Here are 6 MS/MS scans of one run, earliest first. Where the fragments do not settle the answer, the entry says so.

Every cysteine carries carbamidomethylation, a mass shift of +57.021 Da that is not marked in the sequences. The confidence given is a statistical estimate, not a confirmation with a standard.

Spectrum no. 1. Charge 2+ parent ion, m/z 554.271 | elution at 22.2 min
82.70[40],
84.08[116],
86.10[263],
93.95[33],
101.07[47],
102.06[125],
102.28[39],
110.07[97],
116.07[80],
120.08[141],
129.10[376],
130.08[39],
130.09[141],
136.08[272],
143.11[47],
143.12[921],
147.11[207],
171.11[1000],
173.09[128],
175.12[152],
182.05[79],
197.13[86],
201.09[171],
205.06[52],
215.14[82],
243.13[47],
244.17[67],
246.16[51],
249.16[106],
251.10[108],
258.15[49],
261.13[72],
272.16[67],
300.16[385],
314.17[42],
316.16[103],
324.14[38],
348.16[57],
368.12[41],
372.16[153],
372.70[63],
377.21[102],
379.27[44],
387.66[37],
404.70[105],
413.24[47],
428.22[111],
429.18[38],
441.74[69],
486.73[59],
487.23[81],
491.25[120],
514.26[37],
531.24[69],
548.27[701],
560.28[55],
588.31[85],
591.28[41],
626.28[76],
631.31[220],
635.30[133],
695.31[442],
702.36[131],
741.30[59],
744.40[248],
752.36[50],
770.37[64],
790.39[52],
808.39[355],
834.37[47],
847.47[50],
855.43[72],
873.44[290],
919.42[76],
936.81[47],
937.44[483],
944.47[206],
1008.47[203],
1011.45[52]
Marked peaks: {"y1 +K": 147.11, "y3 +SE[Methyl]": 377.21, "y4 +N": 491.25, "y5 +G": 548.27, "y6 +M[Oxidation]": 695.31, "y6++": 348.16, "y7 +L": 808.39, "y7++": 404.70, "y8 +E": 937.44, "y9 +A": 1008.47, "b2 +VA": 171.11, "b3 +E": 300.16, "b4 +L": 413.24, "b5 +M[Oxidation]": 560.28, "y1-H2O": 129.10, "y1-NH3": 130.09, "y5-NH3": 531.24, "y6-CH4SO": 631.31, "y6-CH4SO++": 316.16, "y7-CH4SO": 744.40, "y7-H2O": 790.39, "y7-CH4SO++": 372.70, "y8-CH4SO": 873.44, "y8-H2O": 919.42, "y9-CH4SO": 944.47, "a2": 143.12, "a3": 272.16, "int AE-CO": 173.09, "int AE": 201.09, "int M[Oxidation]G": 205.06, "int EL-CO": 215.14, "int EL": 243.13, "int LM[Oxidation]": 261.13, "int AEL": 314.17, "imm(K-NH3)": 84.08, "imm(L/I)": 86.10, "imm(E)": 102.06}
Rank 1: VAELM[Oxidation]GNSE[Methyl]K
Estimated confidence: very likely

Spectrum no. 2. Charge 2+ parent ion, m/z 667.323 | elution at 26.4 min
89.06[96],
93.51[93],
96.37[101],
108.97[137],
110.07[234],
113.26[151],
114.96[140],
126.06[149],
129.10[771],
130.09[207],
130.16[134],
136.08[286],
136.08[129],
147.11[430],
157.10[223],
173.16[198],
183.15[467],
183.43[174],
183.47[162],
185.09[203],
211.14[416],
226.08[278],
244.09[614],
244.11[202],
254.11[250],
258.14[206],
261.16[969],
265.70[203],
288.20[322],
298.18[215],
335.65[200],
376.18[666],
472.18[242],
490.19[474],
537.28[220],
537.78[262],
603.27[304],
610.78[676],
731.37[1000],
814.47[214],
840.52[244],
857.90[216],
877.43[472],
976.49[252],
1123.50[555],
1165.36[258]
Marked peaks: {"y1 +K": 147.11, "y2 +N": 261.16, "y3 +D": 376.18, "y7": 731.37, "y10 +SSW[Dioxidation]": 1123.50, "y11++ +P": 610.78, "b2 +LP": 211.14, "b3 +S": 298.18, "b5 +SW[Dioxidation]": 603.27, "y1-H2O": 129.10, "y1-NH3": 130.09, "a2": 183.15, "int PS-CO": 157.10, "int PS": 185.09, "int PSSW[Dioxidation]": 490.19}
Rank 1: LPSSW[Dioxidation]GNAIDNK
Estimated confidence: very likely

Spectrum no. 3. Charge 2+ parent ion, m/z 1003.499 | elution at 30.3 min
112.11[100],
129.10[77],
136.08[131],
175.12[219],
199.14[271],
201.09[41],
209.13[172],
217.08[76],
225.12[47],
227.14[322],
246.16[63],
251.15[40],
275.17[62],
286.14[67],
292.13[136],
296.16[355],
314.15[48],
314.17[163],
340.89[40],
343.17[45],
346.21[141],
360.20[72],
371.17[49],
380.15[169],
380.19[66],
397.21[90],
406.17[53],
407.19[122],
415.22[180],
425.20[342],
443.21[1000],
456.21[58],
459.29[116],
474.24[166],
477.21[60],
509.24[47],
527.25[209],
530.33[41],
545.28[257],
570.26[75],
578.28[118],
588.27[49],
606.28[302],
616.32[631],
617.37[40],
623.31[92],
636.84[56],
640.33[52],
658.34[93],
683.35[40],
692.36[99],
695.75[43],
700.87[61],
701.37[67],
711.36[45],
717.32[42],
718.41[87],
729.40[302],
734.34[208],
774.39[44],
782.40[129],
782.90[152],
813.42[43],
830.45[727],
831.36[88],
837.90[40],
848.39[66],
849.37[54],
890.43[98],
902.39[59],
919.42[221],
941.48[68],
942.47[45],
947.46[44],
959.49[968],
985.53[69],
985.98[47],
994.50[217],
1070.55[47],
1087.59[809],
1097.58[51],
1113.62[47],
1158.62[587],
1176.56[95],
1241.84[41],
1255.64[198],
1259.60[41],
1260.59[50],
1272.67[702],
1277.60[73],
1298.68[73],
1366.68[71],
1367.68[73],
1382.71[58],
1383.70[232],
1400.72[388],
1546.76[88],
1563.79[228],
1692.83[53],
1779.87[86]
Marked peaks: {"y1 +R": 175.12, "y2 +A": 246.16, "y3 +N": 360.20, "y4 +N": 474.24, "y5 +A": 545.28, "y6 +A": 616.32, "y7 +I": 729.40, "y8 +T": 830.45, "y9 +E": 959.49, "y10 +K": 1087.59, "y11 +A": 1158.62, "y12 +N": 1272.67, "y12++": 636.84, "y13 +Q": 1400.72, "y13++": 700.87, "y14 +Y": 1563.79, "y14++": 782.40, "y15 +E": 1692.83, "y16 +S": 1779.87, "y16++": 890.43, "b2 +[Delta:H(2)C(2)]-LS": 227.14, "b3 +S": 314.17, "b4 +E": 443.21, "b5 +Y": 606.28, "b6 +Q": 734.34, "b8 +NA": 919.42, "b10 +KE": 1176.56, "b11 +T": 1277.60, "y3-NH3": 343.17, "y8-NH3": 813.42, "y9-H2O": 941.48, "y9-NH3": 942.47, "y10-NH3": 1070.55, "y12-NH3": 1255.64, "y13-H2O": 1382.71, "y13-NH3": 1383.70, "y13-NH3++": 692.36, "y14-NH3": 1546.76, "b2-H2O": 209.13, "b3-H2O": 296.16, "b4-H2O": 425.20, "b5-H2O": 588.27, "b6-NH3": 717.32, "b7-NH3": 831.36, "b8-NH3": 902.39, "b11-NH3": 1260.59, "a1": 112.11, "a2": 199.14, "a4": 415.22, "a5": 578.28, "prec-H2O++": 994.50, "int SE": 217.08, "int YQ": 292.13, "int AANN": 371.17, "int SEY": 380.15, "int YQN": 406.17, "int YQNA": 477.21, "imm(Y)": 136.08, "y13++ M+1": 701.37, "y14++ M+1": 782.90}
Rank 1: [Delta:H(2)C(2)]-LSSEYQNAKETIAANNAR
Estimated confidence: very likely

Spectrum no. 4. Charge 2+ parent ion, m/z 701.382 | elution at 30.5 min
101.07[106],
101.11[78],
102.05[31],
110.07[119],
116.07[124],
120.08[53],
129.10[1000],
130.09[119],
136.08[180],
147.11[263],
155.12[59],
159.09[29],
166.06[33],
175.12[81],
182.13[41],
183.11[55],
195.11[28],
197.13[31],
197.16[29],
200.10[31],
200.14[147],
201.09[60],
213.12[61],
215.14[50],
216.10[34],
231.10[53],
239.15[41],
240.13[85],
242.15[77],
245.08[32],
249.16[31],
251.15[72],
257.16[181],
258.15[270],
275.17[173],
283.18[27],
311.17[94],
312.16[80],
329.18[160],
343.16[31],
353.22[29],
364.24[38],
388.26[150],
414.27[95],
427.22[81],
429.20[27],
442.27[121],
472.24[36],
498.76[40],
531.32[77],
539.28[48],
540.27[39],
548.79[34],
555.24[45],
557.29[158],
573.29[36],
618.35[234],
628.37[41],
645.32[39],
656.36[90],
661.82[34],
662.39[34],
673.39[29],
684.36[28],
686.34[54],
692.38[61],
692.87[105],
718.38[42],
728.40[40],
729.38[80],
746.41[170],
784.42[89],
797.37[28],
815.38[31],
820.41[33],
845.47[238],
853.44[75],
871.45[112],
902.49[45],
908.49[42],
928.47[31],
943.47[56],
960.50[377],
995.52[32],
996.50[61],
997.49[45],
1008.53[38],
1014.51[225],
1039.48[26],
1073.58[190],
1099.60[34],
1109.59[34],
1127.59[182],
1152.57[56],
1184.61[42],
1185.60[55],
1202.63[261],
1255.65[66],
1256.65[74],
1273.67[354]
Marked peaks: {"y1 +K": 147.11, "y2 +Q": 275.17, "y3 +L": 388.26, "y4 +E[Methyl]": 531.32, "y5 +S": 618.35, "y6 +Q": 746.41, "y7 +V": 845.47, "y8 +D": 960.50, "y9 +I": 1073.58, "y10 +E": 1202.63, "y11 +A": 1273.67, "b2 +KA": 200.14, "b3 +E": 329.18, "b4 +I": 442.27, "b5 +D": 557.29, "b6 +V": 656.36, "b7 +Q": 784.42, "b8 +S": 871.45, "b9 +E[Methyl]": 1014.51, "b10 +L": 1127.59, "b11 +Q": 1255.65, "y1-H2O": 129.10, "y1-NH3": 130.09, "y2-H2O": 257.16, "y2-NH3": 258.15, "y6-H2O": 728.40, "y6-NH3": 729.38, "y8-NH3": 943.47, "y8-NH3++": 472.24, "y10-H2O": 1184.61, "y10-NH3": 1185.60, "b2-H2O": 182.13, "b2-NH3": 183.11, "b3-H2O": 311.17, "b3-NH3": 312.16, "b5-H2O": 539.28, "b5-NH3": 540.27, "b8-H2O": 853.44, "b8-H2O++": 427.22, "b9-H2O": 996.50, "b9-H2O++": 498.76, "b10-H2O": 1109.59, "a1": 101.11, "a4": 414.27, "a6": 628.37, "a10": 1099.60, "prec-H2O++": 692.38, "prec-NH3++": 692.87, "int AE": 201.09, "int QS": 216.10, "int SE[Methyl]": 231.10, "int LQ": 242.15, "int DVQ": 343.16, "int AEID": 429.20, "imm(Q)": 101.07, "imm(E)": 102.05, "b11 M+1": 1256.65}
Rank 1: KAEIDVQSE[Methyl]LQK
Estimated confidence: very likely

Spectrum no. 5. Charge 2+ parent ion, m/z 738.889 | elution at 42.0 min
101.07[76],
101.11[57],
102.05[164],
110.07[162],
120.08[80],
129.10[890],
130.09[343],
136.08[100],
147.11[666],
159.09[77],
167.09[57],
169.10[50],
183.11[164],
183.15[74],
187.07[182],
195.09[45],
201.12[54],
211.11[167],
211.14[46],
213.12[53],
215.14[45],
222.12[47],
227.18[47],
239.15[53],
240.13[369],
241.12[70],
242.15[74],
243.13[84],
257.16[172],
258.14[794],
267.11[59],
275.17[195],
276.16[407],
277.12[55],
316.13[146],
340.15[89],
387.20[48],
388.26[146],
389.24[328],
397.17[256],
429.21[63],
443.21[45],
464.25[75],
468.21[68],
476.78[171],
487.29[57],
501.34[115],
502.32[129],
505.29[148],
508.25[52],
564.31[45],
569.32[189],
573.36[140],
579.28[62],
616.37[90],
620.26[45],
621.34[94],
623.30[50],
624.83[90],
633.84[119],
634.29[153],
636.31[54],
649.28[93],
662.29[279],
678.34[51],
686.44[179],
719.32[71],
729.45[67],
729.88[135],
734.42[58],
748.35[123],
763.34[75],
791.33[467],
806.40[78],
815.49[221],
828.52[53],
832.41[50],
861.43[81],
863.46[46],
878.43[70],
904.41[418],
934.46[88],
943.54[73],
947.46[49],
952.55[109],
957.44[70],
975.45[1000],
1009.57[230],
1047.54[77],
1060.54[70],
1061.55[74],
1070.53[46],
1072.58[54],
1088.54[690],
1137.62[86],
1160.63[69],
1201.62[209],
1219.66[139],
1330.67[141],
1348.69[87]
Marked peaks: {"y1 +K": 147.11, "y2 +E": 276.16, "y3 +L": 389.24, "y4 +L": 502.32, "y5 +A": 573.36, "y6 +L": 686.44, "y7 +E": 815.49, "y8 +H": 952.55, "y8++": 476.78, "y9 +G": 1009.57, "y9++": 505.29, "y11 +GA": 1137.62, "y11++": 569.32, "y12++ +E": 633.84, "b2 +[Glu->pyro-Glu]-EV": 211.11, "b3 +E": 340.15, "b4 +G": 397.17, "b5 +A": 468.21, "b7 +GH": 662.29, "b8 +E": 791.33, "b9 +L": 904.41, "b10 +A": 975.45, "b11 +L": 1088.54, "b12 +L": 1201.62, "b13 +E": 1330.67, "y1-H2O": 129.10, "y1-NH3": 130.09, "y2-H2O": 258.14, "y12-H2O++": 624.83, "b10-H2O": 957.44, "b11-H2O": 1070.53, "a2": 183.11, "a7": 634.29, "a8": 763.34, "a10": 947.46, "a11": 1060.54, "prec-H2O++": 729.88, "int GH-CO": 167.09, "int EG": 187.07, "int GH": 195.09, "int EL-CO": 215.14, "int LL": 227.18, "int EL": 243.13, "int HE": 267.11, "imm(K)": 101.11, "imm(E)": 102.05, "imm(H)": 110.07, "a11 M+1": 1061.55}
Rank 1: [Glu->pyro-Glu]-EVEGAGHELALLEK
Estimated confidence: likely

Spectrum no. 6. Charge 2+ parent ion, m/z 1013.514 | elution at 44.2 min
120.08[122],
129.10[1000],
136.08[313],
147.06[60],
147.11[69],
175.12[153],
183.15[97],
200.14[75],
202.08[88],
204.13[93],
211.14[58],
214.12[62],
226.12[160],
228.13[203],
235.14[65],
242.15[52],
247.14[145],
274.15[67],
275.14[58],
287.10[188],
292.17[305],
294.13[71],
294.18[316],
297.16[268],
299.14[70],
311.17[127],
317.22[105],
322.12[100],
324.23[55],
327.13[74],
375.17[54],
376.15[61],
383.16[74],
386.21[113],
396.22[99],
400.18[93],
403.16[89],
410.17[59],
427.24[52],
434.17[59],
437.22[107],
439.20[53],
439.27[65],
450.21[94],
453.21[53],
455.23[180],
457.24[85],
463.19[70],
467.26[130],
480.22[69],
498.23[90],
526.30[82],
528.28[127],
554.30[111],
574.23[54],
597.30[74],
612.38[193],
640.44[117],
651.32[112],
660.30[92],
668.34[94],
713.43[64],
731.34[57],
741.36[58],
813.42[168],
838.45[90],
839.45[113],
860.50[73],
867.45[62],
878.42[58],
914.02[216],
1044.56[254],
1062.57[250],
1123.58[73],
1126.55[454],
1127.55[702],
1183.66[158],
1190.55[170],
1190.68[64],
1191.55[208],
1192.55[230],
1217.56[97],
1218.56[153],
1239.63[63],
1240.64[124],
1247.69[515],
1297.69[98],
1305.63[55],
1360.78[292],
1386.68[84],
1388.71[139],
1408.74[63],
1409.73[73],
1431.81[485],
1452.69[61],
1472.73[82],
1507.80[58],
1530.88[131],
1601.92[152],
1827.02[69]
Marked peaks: {"y2 +KF": 294.18, "y3 +Y": 457.24, "y4 +A": 528.28, "b2 +KY": 292.17, "b3 +Y": 455.23, "b4 +V": 554.30, "b5 +N": 668.34, "b7 +GI": 838.45, "y10-CH4SO": 1123.58, "b2-H2O": 274.15, "b2-NH3": 275.14, "b3-H2O": 437.22, "b5-NH3": 651.32, "a3": 427.24, "a4": 526.30, "imm(F)": 120.08, "imm(Y)": 136.08, "b7 M+1": 839.45}
Rank 1: KYYVNGIN[Deamidated]GM[Oxidation]LNIAYKF isolated at M+1
Estimated confidence: likely
Competing matches: KYYVNGINGM[Oxidation]LN[Deamidated]IAYKF isolated at M+1, long shot

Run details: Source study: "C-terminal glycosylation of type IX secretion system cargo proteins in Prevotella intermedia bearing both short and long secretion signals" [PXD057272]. This one is from Prevotella intermedia ATCC 25611 = DSM 20706. The study characterises C-terminal glycosylation and signal cleavage of type IX secretion system cargo proteins in Prevotella intermedia, which carry short or long C-terminal signal domains. Membrane and outer membrane vesicle fractions were partially deglycosylated, separated by SDS-PAGE into gel segments and analysed by LC-MS/MS; culture fluid proteins below 10 kDa were analysed to locate cleavage sites. Experimental condition: strain: ATCC 25611; medium: brain-heart infusion and tryptic soy broth with hemin, vitamin K and cysteine; time: 24 h growth. The proteins had been digested by trypsin. Data were collected on Orbitrap Fusion Lumos.